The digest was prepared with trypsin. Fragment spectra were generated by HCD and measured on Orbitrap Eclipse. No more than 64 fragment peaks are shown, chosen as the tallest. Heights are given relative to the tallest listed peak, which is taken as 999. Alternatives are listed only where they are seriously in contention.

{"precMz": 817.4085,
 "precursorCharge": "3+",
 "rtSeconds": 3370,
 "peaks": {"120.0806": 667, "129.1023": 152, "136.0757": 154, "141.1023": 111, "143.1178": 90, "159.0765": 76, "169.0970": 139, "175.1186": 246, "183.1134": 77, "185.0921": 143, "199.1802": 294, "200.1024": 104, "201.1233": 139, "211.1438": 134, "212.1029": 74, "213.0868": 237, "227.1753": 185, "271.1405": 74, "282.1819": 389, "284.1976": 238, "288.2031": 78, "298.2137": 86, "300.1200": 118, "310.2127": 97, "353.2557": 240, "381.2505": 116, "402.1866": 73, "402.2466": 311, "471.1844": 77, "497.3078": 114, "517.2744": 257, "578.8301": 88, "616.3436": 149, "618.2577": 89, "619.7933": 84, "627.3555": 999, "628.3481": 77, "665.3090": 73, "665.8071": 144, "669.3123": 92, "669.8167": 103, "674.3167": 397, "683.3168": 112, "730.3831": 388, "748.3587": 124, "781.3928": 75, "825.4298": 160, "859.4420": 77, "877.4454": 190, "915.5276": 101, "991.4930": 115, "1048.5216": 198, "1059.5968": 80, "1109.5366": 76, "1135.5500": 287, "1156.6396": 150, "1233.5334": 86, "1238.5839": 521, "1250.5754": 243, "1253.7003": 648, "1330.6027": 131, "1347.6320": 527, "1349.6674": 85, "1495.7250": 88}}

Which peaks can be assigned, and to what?
175.1186 (y1 +R); 288.2031 (y2 +I); 402.2466 (y3 +N); 517.2744 (y4 +D); 616.3436 (y5 +V); 730.3831 (y6 +N); 877.4454 (y7 +F); 991.4930 (y8 +N); 1048.5216 (y9 +G); 1135.5500 (y10 +S); 1250.5754 (y11 +D); 1347.6320 (y12 +P); 674.3167 (y12(2+)); 227.1753 (b2 +LI); 298.2137 (b3 +A); 497.3078 (b5 +QA); 859.4420 (y7-18); 1330.6027 (y12-17); 665.3090 (y12-18(2+)); 665.8071 (y12-17(2+)); 825.4298 (b8-18); 199.1802 (a2); 183.1134 (int(SI-18)); 185.0921 (int(PD-28)); 200.1024 (int(AQ)); 201.1233 (int(SI)); 213.0868 (int(PD)); 271.1405 (int(AQA)); 300.1200 (int(PDS)); 471.1844 (int(PDSGN)); 120.0806 (immonium F)

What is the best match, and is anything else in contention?
LIAQAC(+57.02)VSIFPDSGNFNVDNIR (0.99)

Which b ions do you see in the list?
b2, b3 and b5.

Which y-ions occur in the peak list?
y1, y2, y3, y4, y5, y6, y7, y8, y9, y10, y11 and y12.

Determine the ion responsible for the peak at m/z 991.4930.
m/z 991.4930 corresponds to y8, i.e. the last 8 residues (NFNVDNIR), charge 1+.